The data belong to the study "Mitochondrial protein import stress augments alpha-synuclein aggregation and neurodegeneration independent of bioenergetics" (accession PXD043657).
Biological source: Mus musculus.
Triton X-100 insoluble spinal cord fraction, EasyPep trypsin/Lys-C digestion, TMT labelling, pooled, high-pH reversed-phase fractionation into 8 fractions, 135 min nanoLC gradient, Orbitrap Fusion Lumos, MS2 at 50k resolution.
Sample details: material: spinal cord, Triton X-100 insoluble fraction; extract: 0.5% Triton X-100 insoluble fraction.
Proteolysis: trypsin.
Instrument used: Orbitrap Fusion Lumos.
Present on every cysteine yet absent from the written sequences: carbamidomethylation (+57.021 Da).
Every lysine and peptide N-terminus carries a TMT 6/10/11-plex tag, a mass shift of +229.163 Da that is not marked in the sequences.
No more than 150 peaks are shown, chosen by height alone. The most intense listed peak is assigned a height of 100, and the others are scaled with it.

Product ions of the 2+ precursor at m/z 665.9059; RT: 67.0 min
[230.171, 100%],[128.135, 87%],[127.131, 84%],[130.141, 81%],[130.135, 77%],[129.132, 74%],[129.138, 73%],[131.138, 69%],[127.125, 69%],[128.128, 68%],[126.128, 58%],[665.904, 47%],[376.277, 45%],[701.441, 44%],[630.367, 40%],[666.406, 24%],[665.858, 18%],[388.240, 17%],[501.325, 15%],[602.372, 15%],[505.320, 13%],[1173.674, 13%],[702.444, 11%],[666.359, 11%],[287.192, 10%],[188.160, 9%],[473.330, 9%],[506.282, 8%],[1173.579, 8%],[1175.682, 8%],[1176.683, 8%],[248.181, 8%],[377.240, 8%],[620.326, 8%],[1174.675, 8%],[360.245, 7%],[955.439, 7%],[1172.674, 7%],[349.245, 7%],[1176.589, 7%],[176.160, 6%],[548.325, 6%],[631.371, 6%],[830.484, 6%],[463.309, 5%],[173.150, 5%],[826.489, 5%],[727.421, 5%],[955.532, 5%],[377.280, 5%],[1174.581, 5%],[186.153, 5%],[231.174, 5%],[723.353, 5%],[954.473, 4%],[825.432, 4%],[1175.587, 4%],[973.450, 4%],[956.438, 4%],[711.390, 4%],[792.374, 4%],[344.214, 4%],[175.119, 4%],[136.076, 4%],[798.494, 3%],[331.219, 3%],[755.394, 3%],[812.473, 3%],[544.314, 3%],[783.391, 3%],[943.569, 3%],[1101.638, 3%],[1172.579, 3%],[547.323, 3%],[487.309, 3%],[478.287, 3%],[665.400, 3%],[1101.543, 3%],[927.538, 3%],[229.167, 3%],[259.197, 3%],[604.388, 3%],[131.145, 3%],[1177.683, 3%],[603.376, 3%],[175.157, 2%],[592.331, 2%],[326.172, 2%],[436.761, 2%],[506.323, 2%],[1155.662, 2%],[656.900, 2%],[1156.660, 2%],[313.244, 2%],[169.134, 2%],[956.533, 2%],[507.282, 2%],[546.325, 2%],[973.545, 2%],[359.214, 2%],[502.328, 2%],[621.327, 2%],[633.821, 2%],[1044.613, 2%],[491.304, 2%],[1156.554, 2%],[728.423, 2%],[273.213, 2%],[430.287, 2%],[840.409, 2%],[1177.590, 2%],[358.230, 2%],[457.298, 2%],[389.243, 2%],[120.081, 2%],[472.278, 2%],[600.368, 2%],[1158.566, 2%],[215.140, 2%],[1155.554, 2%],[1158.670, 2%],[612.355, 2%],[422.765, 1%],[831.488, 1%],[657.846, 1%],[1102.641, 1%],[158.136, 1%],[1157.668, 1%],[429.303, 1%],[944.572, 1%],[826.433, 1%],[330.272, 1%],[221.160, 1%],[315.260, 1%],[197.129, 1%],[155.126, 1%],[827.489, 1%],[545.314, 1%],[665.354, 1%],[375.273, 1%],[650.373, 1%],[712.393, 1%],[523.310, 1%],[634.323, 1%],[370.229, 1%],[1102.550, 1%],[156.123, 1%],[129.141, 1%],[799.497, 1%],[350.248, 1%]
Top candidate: GTLEPVEK
Chance of being right: 99%
Modifications: only the fixed ones | Elemental formula: C54[13C]8H105N11[15N]2O18 | Monoisotopic mass: 1329.7910 Da | Precursor error: +4.7 ppm | Backbone bonds with an ion: 7 of 7
Ion assignments: 376.277 (y1+ +K); 505.320 (y2+ +E); 604.388 (y3+ +V); 701.441 (y4+ +P); 830.484 (y5+ +E); 943.569 (y6+ +L); 1044.613 (y7+ +T); 287.192 (b1+ +G); 388.240 (b2+ +T); 501.325 (b3+ +L); 630.367 (b4+ +E); 727.421 (b5+ +P); 826.489 (b6+ +V); 955.532 (b7+ +E); 487.309 (y2-H2O+); 812.473 (y5-H2O+); 370.229 (b2-H2O+); 612.355 (b4-H2O+); 259.197 (a1+); 360.245 (a2+); 473.330 (a3+); 602.372 (a4+); 798.494 (a6+); 927.538 (a7+); 656.900 (precursor-H2O++); 665.904 (precursor++); 326.172 (int(EPV)); 230.171 (cleaved tag); 126.128 (reporter ion); 127.125 (reporter ion); 127.131 (reporter ion); 128.128 (reporter ion); 128.135 (reporter ion); 129.132 (reporter ion); 129.138 (reporter ion); 129.141 (reporter ion); 130.135 (reporter ion); 130.141 (reporter ion); 131.138 (reporter ion); 131.145 (reporter ion); 231.174 (cleaved tag isotope); 377.280 (y1+ isotope); 389.243 (b2+ isotope); 502.328 (b3+ isotope); 506.323 (y2+ isotope); 603.376 (a4+ isotope); 631.371 (b4+ isotope); 666.406 (precursor++ isotope); 702.444 (y4+ isotope); 728.423 (b5+ isotope); 799.497 (a6+ isotope); 827.489 (b6+ isotope); 831.488 (y5+ isotope); 944.572 (y6+ isotope); 956.533 (b7+ isotope)
Likely also present: FENYGDK/2 at m/z 665.86, with 491.304 (y2+); 506.282 (b2+); 548.325 (y3+); 620.326 (b3+); 711.390 (y4+); 783.391 (b4+); 825.432 (y5+); 840.409 (b5+); 954.473 (y6+); 955.439 (b6+)